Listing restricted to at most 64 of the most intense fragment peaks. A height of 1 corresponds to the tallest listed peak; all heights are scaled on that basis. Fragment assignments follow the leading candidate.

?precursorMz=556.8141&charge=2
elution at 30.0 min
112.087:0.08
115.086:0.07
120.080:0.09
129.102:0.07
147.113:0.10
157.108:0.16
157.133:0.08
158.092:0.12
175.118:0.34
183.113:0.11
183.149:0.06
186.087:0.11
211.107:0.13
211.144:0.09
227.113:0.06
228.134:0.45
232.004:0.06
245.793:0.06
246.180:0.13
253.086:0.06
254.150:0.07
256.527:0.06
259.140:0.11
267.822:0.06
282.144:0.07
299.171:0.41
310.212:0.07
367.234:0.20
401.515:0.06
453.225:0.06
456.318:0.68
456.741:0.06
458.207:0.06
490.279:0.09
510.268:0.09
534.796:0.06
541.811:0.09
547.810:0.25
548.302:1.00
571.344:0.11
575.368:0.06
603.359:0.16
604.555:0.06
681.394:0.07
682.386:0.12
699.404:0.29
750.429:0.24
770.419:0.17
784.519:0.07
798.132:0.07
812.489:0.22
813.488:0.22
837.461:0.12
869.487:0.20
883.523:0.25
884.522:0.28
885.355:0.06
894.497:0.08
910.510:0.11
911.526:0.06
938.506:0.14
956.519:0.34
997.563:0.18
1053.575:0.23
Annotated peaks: 175.118 [y1 +R], 510.268 [y4 +FST], 770.419 [y6 +FL], 869.487 [y7 +V], 956.519 [y8 +S], 490.279 [b4], 603.359 [b5 +L], 750.429 [b6 +F], 837.461 [b7 +S], 938.506 [b8 +T], 157.108 [y1-H2O], 158.092 [y1-NH3], 259.140 [y2-NH3], 227.113 [b2-NH3], 575.368 [a5], 910.510 [a8], 547.810 [parent-H2O++], 548.302 [parent-NH3++], 112.087 [imm(R-NH3)], 120.080 [imm(F)]
Candidate: RSVFLFSTR
Probability correct: 0.99
Runners-up: nothing close
Monoisotopic mass: 1111.6138 Da
Precursor mass error: -0.2 ppm
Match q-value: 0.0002
Organism: Flavobacterium johnsoniae
Likely also present: INAIQDPIVK [z=2] - 147.113 [y1], 228.134 [b2], 246.180 [y2], 299.171 [b3], 456.318 [y4], 571.344 [y5], 699.404 [y6], 812.489 [y7], 883.523 [y8], 997.563 [y9]

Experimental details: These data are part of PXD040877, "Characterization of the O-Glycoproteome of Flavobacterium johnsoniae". The sample material stems from Flavobacterium johnsoniae UW101. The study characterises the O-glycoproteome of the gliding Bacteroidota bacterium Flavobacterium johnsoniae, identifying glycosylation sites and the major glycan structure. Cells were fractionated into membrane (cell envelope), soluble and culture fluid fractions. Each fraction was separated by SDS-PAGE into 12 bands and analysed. Sample details: strain: UW101; extract: SDS-PAGE gel bands, trypsin digest. Proteolysis was carried out with trypsin. For these measurements the instrument was Orbitrap Fusion Lumos.